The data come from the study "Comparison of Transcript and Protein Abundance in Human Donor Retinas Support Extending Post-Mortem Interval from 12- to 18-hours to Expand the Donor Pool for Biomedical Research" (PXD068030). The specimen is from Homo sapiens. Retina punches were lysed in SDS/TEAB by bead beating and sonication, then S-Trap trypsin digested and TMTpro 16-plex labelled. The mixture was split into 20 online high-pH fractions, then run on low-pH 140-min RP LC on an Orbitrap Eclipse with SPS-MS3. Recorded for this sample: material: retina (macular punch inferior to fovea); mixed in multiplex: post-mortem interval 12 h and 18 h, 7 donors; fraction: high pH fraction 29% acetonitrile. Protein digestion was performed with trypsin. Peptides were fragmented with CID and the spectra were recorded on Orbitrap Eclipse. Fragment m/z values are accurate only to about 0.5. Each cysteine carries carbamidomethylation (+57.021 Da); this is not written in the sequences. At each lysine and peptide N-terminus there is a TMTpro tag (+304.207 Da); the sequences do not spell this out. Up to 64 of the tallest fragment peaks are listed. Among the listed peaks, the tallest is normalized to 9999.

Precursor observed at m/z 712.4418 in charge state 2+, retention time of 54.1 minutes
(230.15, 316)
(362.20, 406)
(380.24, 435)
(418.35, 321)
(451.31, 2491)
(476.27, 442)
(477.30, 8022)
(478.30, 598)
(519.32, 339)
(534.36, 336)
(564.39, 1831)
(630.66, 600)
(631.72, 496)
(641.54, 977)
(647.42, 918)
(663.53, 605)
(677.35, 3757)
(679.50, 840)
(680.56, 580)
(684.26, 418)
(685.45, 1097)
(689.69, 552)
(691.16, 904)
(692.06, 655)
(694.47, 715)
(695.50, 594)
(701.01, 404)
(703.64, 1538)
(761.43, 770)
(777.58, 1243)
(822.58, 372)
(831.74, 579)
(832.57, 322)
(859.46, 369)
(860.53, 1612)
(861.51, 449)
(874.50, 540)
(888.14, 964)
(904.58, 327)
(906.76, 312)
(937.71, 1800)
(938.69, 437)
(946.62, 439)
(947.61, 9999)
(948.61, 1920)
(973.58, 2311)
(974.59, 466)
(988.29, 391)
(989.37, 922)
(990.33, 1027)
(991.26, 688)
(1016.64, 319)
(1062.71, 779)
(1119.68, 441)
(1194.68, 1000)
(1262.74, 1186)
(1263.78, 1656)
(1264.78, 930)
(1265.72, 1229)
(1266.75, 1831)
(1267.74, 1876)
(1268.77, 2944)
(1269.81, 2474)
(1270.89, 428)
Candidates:
#1 GN[+0.9840]GINVLK (firm, 98%)
Modified residues: deamidation on N2; Stretches of unproven order: none
Peak annotations:
(230.15, 316) unknown
(362.20, 406) b1
(380.24, 435) unknown
(418.35, 321) unknown
(451.31, 2491) y1
(476.27, 442) unknown
(477.30, 8022) b2
(478.30, 598) b2 iso1
(519.32, 339) unknown
(534.36, 336) b3
(564.39, 1831) y2
(630.66, 600) unknown
(631.72, 496) unknown
(641.54, 977) unknown
(647.42, 918) b4
(663.53, 605) y3
(677.35, 3757) unknown
(679.50, 840) unknown
(680.56, 580) unknown
(684.26, 418) unknown
(685.45, 1097) unknown
(689.69, 552) unknown
(691.16, 904) unknown
(692.06, 655) unknown
(694.47, 715) unknown
(695.50, 594) unknown
(701.01, 404) unknown
(703.64, 1538) parent-H2O^2
(761.43, 770) b5
(777.58, 1243) y4
(822.58, 372) unknown
(831.74, 579) unknown
(832.57, 322) unknown
(859.46, 369) unknown
(860.53, 1612) b6
(861.51, 449) b6 iso1
(874.50, 540) unknown
(888.14, 964) unknown
(904.58, 327) unknown
(906.76, 312) unknown
(937.71, 1800) unknown
(938.69, 437) unknown
(946.62, 439) unknown
(947.61, 9999) y6
(948.61, 1920) y6 iso1
(973.58, 2311) b7
(974.59, 466) b7 iso1
(988.29, 391) unknown
(989.37, 922) unknown
(990.33, 1027) unknown
(991.26, 688) unknown
(1016.64, 319) unknown
(1062.71, 779) y7
(1119.68, 441) unknown
(1194.68, 1000) unknown
(1262.74, 1186) unknown
(1263.78, 1656) unknown
(1264.78, 930) unknown
(1265.72, 1229) unknown
(1266.75, 1831) unknown
(1267.74, 1876) unknown
(1268.77, 2944) unknown
(1269.81, 2474) unknown
(1270.89, 428) unknown